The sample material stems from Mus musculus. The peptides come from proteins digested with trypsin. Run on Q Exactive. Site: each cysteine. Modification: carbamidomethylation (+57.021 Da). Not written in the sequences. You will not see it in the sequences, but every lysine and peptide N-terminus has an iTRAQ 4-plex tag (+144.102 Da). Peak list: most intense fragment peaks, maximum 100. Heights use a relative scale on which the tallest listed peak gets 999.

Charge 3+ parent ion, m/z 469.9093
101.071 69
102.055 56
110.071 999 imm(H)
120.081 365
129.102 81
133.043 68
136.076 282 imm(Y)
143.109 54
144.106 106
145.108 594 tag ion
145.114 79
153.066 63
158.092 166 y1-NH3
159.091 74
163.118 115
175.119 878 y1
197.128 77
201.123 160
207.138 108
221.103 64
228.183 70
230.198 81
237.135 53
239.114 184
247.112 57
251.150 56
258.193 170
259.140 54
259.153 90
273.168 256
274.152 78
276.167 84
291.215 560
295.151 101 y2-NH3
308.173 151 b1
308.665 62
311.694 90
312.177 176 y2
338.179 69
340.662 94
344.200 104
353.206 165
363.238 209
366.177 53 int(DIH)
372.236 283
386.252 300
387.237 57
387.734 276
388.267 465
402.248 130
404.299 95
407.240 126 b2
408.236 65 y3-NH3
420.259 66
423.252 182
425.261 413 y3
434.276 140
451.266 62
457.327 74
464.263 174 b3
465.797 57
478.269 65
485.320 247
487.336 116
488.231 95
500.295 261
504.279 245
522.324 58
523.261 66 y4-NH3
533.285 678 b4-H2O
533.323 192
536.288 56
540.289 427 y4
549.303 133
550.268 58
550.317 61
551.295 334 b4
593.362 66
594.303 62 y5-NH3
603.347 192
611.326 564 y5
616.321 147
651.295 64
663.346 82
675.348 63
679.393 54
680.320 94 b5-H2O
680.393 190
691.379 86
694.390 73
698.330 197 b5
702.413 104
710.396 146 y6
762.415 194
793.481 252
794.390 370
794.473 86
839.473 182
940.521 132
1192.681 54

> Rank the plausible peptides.
YVGSM(+15.99)VADIHR
Certainty: confident, 99%

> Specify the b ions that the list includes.
b1, b2, b3, b4 and b5.